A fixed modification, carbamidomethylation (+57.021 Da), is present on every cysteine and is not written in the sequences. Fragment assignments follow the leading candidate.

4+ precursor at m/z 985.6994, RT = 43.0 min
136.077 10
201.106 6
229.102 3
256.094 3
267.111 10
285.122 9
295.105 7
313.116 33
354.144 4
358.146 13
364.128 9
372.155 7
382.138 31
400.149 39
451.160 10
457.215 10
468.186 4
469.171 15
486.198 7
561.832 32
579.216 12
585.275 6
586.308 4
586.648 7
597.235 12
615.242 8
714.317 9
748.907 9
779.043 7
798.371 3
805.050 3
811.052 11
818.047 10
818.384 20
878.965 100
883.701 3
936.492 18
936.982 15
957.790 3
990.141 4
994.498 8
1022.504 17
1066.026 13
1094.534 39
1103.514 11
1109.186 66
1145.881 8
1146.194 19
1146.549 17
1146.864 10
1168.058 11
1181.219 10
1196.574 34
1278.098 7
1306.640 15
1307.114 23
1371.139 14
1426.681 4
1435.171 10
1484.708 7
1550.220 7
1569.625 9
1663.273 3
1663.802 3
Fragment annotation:
* 561.832 = y10²⁺
* 748.907 = y14²⁺
* 878.965 = y16²⁺
* 586.308 = y16³⁺
* 1022.504 = y19²⁺
* 1066.026 = y20²⁺
* 1094.534 = y21²⁺
* 1168.058 = y22²⁺
* 779.043 = y22³⁺
* 1196.574 = y23²⁺
* 1278.098 = y24²⁺
* 1371.139 = y26²⁺
* 1435.171 = y27²⁺
* 1484.708 = y28²⁺
* 990.141 = y28³⁺
* 1663.273 = y31²⁺
* 1109.186 = y31³⁺
* 256.094 = b3
* 313.116 = b4
* 400.149 = b5
* 615.242 = b7
* 295.105 = b4-H2O
* 382.138 = b5-H2O
* 469.171 = b6-H2O
* 597.235 = b7-H2O
* 285.122 = a4
* 372.155 = a5
* 201.106 = int. PM-CO
* 229.102 = int. PM
* 358.146 = int. PME
* 457.215 = int. PMEV
* 585.275 = int. PMEVQ
* 714.317 = int. PMEVQE
* 136.077 = Imm-Y
* 586.648 = y16³⁺ iso1
Best hit: (pyro)-QGSGSSQPMEVQEGYGFGSGDDPYSSAEPHVSGVKRSR
Confidence in the match: 0.90
Could also be: none found
Mods: cyclisation to pyroglutamate on the N-terminus | Elemental formula: C165H247N49O62S | Calculated mass: 3938.7402 Da | Error: +7.2 ppm | Backbone bonds with an ion: 16 of 37 | Taxon: Homo sapiens | Residues the ladder does not order: Q1-S3, S6-Q7, P8-E10, E13-G14, G20-D22, P23-Y24, S25-E28, P29-R38

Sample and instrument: Sample organism: Homo sapiens. The digest was prepared with trypsin. Fragmented using HCD.